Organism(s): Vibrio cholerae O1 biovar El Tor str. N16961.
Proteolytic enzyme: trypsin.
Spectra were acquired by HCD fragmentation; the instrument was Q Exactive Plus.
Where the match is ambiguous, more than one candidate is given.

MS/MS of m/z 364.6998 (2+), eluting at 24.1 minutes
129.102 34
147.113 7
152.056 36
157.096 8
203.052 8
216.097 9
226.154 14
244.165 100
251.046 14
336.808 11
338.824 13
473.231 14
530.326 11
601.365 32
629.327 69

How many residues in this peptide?
Length: 7 residues.

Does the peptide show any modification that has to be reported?
No, there is none to report.

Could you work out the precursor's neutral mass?
727.385 Da [(m/z − 1.00728) × 2].

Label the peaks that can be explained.
129.10 [a2], 147.11 [y1], 157.10 [b2], 226.15 [y2-H2O], 244.17 [y2], 473.23 [y4], 629.33 [y6]

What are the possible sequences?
{"VGVNDPK": "99%"}

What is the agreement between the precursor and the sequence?
The theoretical m/z is 364.7005, which gives an error of -1.9 ppm.

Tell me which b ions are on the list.
b2.

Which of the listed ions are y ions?
y1, y2, y4 and y6.

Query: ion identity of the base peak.
Peak m/z 244.165 -> y2: the last 2 residues (PK), charge 1+.